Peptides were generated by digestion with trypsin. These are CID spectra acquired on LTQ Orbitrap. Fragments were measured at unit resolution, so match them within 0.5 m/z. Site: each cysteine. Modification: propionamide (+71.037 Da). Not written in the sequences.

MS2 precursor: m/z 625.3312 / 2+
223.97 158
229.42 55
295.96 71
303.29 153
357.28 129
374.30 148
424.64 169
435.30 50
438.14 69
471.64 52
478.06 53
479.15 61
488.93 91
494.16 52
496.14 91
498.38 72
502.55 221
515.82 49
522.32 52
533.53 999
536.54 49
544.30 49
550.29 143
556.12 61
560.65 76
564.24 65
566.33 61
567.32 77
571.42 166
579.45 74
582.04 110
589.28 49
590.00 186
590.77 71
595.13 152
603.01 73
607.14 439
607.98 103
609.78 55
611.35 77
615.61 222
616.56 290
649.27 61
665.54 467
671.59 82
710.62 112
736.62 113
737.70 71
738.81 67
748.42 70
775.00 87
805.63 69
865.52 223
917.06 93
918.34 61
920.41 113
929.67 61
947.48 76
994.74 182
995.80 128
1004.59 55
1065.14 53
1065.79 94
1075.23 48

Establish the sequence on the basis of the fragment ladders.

With a charge of 2+, the precursor at m/z 625.3312 amounts to 1248.648 Da as a neutral molecule.

The y ions, taken from the C-terminus, build up from water plus a proton (19.018):
y? 303.29: +284.27 = possibly F + H, or H + M(+15.99), or K/Q + R
y? 374.30: +71.01 = A
y? 502.55: +128.25 = K/Q
y? 665.54: +162.99 = Y
y? 736.62: +71.08 = A
y? 865.52: +128.90 = E
y? 994.74: +129.22 = E
y? 1065.79: +71.05 = A
The gap from the last y ion to the whole peptide (MH+) is 183.87, which corresponds to possibly A + L/I, or P + S

b-ion series, N-terminus onward, starting at 1.007 (a proton):
b? 748.42: +747.41 = a gap of unknown composition
b? 947.48: +199.06 = possibly A + K/Q
b? 1004.59: +57.11 = G
The last b ion falls 227.05 short of MH+ minus water, which corresponds to possibly A + R, or K/Q + V, or L/I + N

So far the sequence reads <gap 183.87>AEEAY(K/Q)AG<gap 227.05>, with masses in place of the unread parts.

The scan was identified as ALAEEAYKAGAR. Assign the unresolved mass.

183.87 Da is AL, whose residues add up to 184.121.
227.05 Da is AR, whose residues add up to 227.138.
Whole peptide: calculated 1248.646 Da, measured 1248.648.

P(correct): 99%
Interpreted peaks:
mz,ion
229.42,y2-NH3
303.29,y3
357.28,a4 or y4-NH3
374.30,y4
424.64,y8-H2O^2+
502.55,y5
533.53,y10^2+
567.32,b6-H2O
590.00,y11^2+
616.56,precursor-H2O^2+
665.54,y6
736.62,y7
748.42,b7
865.52,y8
929.67,b9-H2O
947.48,b9
994.74,y9
995.80,y9 13C
1004.59,b10
1065.79,y10